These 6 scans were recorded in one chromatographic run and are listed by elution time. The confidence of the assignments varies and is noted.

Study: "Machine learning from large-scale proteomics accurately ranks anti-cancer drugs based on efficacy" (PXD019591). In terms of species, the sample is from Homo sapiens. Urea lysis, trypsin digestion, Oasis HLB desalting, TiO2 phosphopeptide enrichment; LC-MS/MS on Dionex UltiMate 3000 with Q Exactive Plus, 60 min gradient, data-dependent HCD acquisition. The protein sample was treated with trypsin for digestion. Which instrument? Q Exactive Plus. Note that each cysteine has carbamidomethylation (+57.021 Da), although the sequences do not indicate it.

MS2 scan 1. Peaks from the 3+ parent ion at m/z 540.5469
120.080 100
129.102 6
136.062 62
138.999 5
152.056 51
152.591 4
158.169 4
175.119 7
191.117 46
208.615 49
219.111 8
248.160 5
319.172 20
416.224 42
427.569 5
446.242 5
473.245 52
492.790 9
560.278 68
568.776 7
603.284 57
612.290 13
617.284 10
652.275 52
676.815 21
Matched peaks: Imm-F = 120.080; y1 = 175.119; a2 = 191.117; y4++ = 208.615; b2 = 219.111; y3 = 319.172; y4 = 416.224; y5 = 473.245; y6 = 560.278; y11-H3PO4++ = 568.776; y12-H3PO4++ = 652.275
Peptide matches:
1) AFS[Phospho]SRS[Phospho]YTSGPGSR (unlikely)
2) AFS[Phospho]S[Phospho]RSYTSGPGSR (unlikely)
3) AFS[Phospho]SRSYT[Phospho]SGPGSR (unlikely)
4) AFSS[Phospho]RS[Phospho]YTSGPGSR (unlikely)

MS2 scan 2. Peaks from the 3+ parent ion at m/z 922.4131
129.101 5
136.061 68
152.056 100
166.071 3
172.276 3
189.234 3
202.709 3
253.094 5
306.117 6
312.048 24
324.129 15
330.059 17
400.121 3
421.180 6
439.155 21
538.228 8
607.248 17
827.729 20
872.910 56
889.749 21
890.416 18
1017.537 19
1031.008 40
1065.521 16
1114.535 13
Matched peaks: y1-H2O = 129.101; b3-H2O = 306.117; b3 = 324.129; b4 = 439.155; b5 = 538.228; b6-H3PO4 = 607.248; precursor-H3PO4+++ = 889.749; y8 = 1017.537; y18++ = 1031.008; y19-H3PO4++ = 1065.521
Peptide matches:
1) DAHDVS[Phospho]PTSTDTEAQLTVERQEQK (possible)

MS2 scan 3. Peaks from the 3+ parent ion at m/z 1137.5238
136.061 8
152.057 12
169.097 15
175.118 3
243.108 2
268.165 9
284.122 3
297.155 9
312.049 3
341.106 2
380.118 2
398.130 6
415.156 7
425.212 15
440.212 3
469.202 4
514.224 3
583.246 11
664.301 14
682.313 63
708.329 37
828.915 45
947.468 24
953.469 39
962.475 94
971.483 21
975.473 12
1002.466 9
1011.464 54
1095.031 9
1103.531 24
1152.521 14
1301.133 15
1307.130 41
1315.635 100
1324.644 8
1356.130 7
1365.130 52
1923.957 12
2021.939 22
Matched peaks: internal PA = 169.097; y1 = 175.118; b3 = 243.108; internal PAV = 268.165; internal DPA = 284.122; internal PAQ = 297.155; b5-NH3 = 398.130; b5 = 415.156; internal PAQQ = 425.212; b7 = 583.246; b8-H2O = 664.301; b8 = 682.313; y15++ = 828.915; y18-H3PO4++ = 962.475; y18-H2O++ = 1002.466; y18++ = 1011.464; y25-H2O++ = 1356.130; y25++ = 1365.130; y18-H3PO4 = 1923.957
Peptide matches:
1) GGQGDPAVPAQQPADPST[Phospho]PERQSSPSGSEQLVR (possible)
2) GGQGDPAVPAQQPADPS[Phospho]TPERQSSPSGSEQLVR (unlikely)

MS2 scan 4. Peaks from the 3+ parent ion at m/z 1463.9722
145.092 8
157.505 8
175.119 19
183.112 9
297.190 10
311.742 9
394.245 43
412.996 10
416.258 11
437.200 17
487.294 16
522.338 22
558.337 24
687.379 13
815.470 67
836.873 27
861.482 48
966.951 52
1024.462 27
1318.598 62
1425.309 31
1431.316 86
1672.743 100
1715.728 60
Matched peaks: y1 = 175.119; a2 = 183.112; internal PAK = 297.190; internal PPAK = 394.245; y3 = 416.258; b4 = 437.200; y4 = 487.294; internal PPAKK = 522.338; y5 = 558.337; y6 = 687.379; y7 = 815.470; y15-H3PO4++ = 836.873; b8 = 861.482; y17-H3PO4++ = 966.951; y18-H3PO4++ = 1024.462; precursor-H3PO4+++ = 1431.316; y15-H3PO4 = 1672.743
Peptide matches:
1) [Gln->pyro-Glu]-QVEPPAKKPATPAEDDEDDDIDLFGS[Phospho]DNEEEDKEAAQLR (probable)

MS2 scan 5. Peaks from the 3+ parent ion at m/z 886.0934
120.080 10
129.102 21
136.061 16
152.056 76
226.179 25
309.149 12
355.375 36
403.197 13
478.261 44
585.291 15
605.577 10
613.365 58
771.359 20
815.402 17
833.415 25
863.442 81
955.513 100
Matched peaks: Imm-F = 120.080; y1-H2O = 129.102; b3 = 403.197; y10++ = 478.261; y6 = 613.365; b7-H3PO4 = 833.415; y17++ = 863.442; y10 = 955.513
Peptide matches:
1) [Gln->pyro-Glu]-QKYLS[Phospho]FTPPEKDGFPSGTPALNAK (unlikely)
2) [Gln->pyro-Glu]-QKYLSFT[Phospho]PPEKDGFPSGTPALNAK (unlikely)

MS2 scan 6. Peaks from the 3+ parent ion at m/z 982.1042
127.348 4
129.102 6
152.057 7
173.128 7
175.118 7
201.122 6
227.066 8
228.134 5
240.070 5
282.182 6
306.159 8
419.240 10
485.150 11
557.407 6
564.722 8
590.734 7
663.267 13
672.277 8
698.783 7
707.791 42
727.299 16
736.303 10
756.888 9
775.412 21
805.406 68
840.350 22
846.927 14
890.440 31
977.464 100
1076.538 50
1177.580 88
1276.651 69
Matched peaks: internal VT-CO = 173.128; y1 = 175.118; internal VT = 201.122; b2-H3PO4 = 227.066; internal VQ = 228.134; y2 = 306.159; y3 = 419.240; b4-H3PO4 = 485.150; b11-H3PO4++ = 564.722; b13-H3PO4++ = 672.277; b14-H3PO4++ = 707.791; b15-H3PO4++ = 736.303; y6 = 775.412; b7-H3PO4 = 840.350; y7 = 890.440; y8 = 977.464; y9 = 1076.538; y10 = 1177.580; y11 = 1276.651
Peptide matches:
1) [Acetyl]-S[Phospho]DEEARQSGGSSQAGVVTVSDVQELMR (probable)
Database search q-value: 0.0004